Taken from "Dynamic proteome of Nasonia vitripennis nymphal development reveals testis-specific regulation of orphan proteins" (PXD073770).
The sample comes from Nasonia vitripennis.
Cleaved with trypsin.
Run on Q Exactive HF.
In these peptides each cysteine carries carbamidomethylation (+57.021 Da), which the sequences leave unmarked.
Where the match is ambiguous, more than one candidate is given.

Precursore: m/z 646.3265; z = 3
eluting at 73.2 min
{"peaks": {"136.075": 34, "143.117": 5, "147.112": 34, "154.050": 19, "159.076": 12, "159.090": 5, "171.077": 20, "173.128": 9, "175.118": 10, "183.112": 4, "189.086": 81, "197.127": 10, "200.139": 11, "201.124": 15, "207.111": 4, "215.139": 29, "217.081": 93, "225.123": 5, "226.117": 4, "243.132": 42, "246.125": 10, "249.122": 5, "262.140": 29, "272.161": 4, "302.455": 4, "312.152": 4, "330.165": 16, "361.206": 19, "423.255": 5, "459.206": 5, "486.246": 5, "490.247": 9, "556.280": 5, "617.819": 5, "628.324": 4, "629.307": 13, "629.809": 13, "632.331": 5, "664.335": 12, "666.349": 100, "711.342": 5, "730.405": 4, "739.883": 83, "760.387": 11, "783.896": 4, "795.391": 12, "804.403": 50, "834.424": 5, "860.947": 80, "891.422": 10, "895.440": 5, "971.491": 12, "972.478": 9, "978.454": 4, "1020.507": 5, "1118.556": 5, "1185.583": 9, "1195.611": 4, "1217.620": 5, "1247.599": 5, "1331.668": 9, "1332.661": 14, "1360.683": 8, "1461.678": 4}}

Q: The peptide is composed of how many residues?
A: Number of residues: 17.

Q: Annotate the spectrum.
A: 147.112 [y1]; 262.140 [y2]; 361.206 [y3]; 490.247 [y4]; 617.819 [y11^2]; 666.349 [y12^2]; 739.883 [y13^2]; 804.403 [y14^2]; 860.947 [y15^2]; 217.081 [b2]; 330.165 [b3]; 459.206 [b4]; 628.324 [y6-H2O]; 629.307 [y6-NH3]; 1217.620 [y11-NH3]; 795.391 [y14-H2O^2]; 312.152 [b3-H2O]; 189.086 [a2]; 215.139 [EL-CO internal]; 225.123 [EL-H2O internal]; 243.132 [EL internal]

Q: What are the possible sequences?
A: SELEFPGVRFEGVEVDK (99%)

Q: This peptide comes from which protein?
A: Uncharacterized protein (100118531, A0A7M6UVR8), residues 454 to 470; it is shared, with other genes numbering 1.